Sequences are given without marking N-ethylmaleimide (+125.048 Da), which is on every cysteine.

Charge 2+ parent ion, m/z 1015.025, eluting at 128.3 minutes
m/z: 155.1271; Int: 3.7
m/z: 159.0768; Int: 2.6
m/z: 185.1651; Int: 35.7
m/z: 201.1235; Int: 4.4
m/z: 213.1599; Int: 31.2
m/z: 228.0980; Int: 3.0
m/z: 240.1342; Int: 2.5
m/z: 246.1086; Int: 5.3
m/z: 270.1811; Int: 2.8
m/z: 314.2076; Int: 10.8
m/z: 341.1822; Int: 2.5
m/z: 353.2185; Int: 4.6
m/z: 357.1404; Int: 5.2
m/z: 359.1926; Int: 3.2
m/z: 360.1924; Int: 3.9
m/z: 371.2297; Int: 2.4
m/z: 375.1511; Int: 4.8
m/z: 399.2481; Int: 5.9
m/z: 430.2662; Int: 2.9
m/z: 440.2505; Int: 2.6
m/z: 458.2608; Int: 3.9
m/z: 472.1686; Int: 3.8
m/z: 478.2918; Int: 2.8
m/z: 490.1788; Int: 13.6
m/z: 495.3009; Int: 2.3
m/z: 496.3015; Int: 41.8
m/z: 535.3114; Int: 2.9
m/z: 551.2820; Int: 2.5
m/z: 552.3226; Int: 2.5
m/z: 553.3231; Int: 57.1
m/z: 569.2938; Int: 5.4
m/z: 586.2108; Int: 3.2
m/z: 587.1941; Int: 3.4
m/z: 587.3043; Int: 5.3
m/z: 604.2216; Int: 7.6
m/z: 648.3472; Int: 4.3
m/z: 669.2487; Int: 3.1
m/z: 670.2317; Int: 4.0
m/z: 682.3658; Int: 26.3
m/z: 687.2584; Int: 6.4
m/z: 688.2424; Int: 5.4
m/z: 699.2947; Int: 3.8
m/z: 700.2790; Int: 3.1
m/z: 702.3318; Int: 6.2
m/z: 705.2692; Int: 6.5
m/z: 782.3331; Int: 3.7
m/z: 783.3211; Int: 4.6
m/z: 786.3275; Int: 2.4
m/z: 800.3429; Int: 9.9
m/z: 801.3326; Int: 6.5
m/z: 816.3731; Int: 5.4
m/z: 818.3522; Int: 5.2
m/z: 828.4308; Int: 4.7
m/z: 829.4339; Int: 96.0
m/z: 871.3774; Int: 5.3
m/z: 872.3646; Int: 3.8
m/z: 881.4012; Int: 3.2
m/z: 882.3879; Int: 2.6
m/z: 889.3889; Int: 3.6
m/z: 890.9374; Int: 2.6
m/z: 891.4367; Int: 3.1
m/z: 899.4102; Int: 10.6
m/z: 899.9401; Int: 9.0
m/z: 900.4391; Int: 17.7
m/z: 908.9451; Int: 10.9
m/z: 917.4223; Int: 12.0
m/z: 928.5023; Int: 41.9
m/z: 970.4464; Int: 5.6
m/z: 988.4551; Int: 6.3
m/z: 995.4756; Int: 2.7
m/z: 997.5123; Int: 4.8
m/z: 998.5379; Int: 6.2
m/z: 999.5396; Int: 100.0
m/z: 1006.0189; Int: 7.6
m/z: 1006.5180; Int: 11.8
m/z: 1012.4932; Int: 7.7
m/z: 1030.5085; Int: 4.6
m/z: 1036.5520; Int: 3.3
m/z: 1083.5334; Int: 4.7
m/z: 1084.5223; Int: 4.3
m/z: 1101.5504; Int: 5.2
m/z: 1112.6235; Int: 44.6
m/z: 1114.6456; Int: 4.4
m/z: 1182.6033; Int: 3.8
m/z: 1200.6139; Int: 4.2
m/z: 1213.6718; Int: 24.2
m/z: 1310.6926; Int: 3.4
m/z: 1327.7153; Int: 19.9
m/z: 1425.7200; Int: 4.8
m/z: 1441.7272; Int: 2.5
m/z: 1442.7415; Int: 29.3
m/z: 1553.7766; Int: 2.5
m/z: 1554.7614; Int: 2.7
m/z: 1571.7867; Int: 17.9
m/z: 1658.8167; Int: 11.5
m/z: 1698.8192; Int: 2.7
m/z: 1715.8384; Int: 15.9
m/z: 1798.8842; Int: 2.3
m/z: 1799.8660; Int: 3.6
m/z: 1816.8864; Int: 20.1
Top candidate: IVTGSEDNTIAVFEGPPFK[+8.0142]
Est. probability: 99%
Formula: C86[13C]6H141N19[15N]2O30
Theoretical neutral mass: 2028.0295 Da
Cleavages seen: 16 of 18
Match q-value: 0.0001
Peak assignments:
* 155.1271 = y1
* 399.2481 = y3
* 496.3015 = y4
* 553.3231 = y5
* 682.3658 = y6
* 829.4339 = y7
* 928.5023 = y8
* 999.5396 = y9
* 1112.6235 = y10
* 1213.6718 = y11
* 1327.7153 = y12
* 1442.7415 = y13
* 1571.7867 = y14
* 1658.8167 = y15
* 1715.8384 = y16
* 1816.8864 = y17
* 908.9451 = y17^2
* 213.1599 = b2
* 314.2076 = b3
* 371.2297 = b4
* 458.2608 = b5
* 587.3043 = b6
* 702.3318 = b7
* 816.3731 = b8
* 917.4223 = b9
* 1030.5085 = b10
* 1101.5504 = b11
* 1200.6139 = b12
* 478.2918 = y4-H2O
* 1310.6926 = y12-NH3
* 1425.7200 = y13-NH3
* 1553.7766 = y14-H2O
* 1554.7614 = y14-NH3
* 1698.8192 = y16-NH3
* 1798.8842 = y17-H2O
* 1799.8660 = y17-NH3
* 899.9401 = y17-H2O^2
* 900.4391 = y17-NH3^2
* 353.2185 = b4-H2O
* 440.2505 = b5-H2O
* 569.2938 = b6-H2O
* 899.4102 = b9-H2O
* 1012.4932 = b10-H2O
* 1083.5334 = b11-H2O
* 1084.5223 = b11-NH3
* 1182.6033 = b12-H2O
* 185.1651 = a2
* 430.2662 = a5
* 1006.0189 = precursor-H2O^2
* 1006.5180 = precursor-NH3^2
* 159.0768 = int. TG
* 201.1235 = int. VT
* 228.0980 = int. TGS-H2O
* 246.1086 = int. TGS
* 375.1511 = int. TGSE

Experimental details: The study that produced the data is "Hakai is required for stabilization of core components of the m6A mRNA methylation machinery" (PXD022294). This one is from Drosophila melanogaster. The proteins had been digested by trypsin. The spectra come from Q Exactive Plus, and fragmentation was by HCD.